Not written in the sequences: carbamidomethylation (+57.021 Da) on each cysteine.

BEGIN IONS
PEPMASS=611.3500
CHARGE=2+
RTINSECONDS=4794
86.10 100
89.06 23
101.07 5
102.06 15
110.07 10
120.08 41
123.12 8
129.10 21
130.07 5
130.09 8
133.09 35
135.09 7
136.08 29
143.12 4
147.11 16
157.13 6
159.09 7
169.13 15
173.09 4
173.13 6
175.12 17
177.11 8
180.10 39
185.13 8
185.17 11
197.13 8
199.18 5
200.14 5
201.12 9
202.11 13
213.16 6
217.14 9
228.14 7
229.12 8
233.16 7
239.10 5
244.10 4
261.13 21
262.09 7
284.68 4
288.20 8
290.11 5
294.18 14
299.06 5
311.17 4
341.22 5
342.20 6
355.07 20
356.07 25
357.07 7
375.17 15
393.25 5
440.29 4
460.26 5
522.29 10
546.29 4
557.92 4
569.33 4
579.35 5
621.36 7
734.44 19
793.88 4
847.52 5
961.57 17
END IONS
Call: IM[Oxidation]NILVEVFK, 0.99
Modified residues: oxidation on M2
Precursor error: +1.3 ppm
Share of listed intensity explained: 45%
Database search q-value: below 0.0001
Protein: Importin N-terminal domain-containing protein (Esi_0013_0190, D8LEE3)
Organism: Ectocarpus siliculosus
Order taken from the database: I1-M2
Fragment ions:
86.10: imm. L/I
102.06: imm. E
120.08: imm. F
129.10: y1-H2O
130.09: y1-NH3
147.11: y1
197.13: b2-CH4SO
261.13: b2
294.18: y2
311.17: b3-CH4SO
341.22: internal NIL
342.20: internal LVE
375.17: b3
393.25: y3
440.29: internal NILV
522.29: y4
546.29: y9-NH3²⁺
579.35: precursor-CH4SO²⁺
621.36: y5
734.44: y6
847.52: y7
961.57: y8

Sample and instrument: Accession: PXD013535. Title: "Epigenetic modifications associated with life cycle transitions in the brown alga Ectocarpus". Source organism: Ectocarpus siliculosus. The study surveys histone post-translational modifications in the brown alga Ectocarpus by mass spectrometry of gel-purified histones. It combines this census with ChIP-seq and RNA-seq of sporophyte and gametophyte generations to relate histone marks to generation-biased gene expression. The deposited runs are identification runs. Recorded for this sample: strain: Ec32; material: histones from isolated nuclei; extract: acid-extracted histones, SDS-PAGE gel band, protease digest. Cleavage enzyme: trypsin. Peptides were fragmented with HCD and the spectra were recorded on Q Exactive HF-X.